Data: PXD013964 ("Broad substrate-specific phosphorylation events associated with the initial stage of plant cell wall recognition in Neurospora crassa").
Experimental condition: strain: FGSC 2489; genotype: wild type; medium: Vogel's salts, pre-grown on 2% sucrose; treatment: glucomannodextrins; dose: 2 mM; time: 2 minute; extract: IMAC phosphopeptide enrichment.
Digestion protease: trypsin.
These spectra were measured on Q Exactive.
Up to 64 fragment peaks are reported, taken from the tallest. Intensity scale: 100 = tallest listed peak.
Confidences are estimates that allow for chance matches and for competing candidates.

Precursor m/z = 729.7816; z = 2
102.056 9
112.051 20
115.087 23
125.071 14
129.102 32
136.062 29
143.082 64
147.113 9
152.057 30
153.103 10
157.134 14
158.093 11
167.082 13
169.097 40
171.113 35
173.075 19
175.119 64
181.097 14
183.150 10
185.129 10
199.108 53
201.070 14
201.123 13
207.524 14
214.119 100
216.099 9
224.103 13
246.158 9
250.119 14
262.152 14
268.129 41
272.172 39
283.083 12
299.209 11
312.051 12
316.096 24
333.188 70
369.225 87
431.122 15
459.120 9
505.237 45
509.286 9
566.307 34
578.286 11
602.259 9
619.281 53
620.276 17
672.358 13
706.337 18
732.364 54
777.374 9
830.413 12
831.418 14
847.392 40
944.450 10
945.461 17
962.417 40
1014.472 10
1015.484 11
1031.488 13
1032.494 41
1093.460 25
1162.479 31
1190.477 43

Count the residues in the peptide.
Number of residues: 13.

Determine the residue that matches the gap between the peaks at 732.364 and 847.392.
Between the peaks lies a gap of 115.028, matching aspartate (D), for which the residue mass is 115.027.

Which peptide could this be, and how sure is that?
TPS[+79.9663]MDDLNGDASR
Estimated probability: 95%

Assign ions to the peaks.
158.093,y1-NH3
171.113,a2
175.119,y1
181.097,b2-H2O
199.108,b2
262.152,y2
268.129,b3-H3PO4
333.188,y3
505.237,y5
602.259,y6-NH3
619.281,y6
732.364,y7
847.392,y8
962.417,y9
1093.460,y10
1162.479,y11-H3PO4

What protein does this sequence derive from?
Adenylate cyclase (cr-1, Q01631), residues 1262 to 1274.

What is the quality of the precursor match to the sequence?
Using the theoretical m/z of 729.7820, one obtains an error of -0.5 ppm.

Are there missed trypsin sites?
No missed cleavages.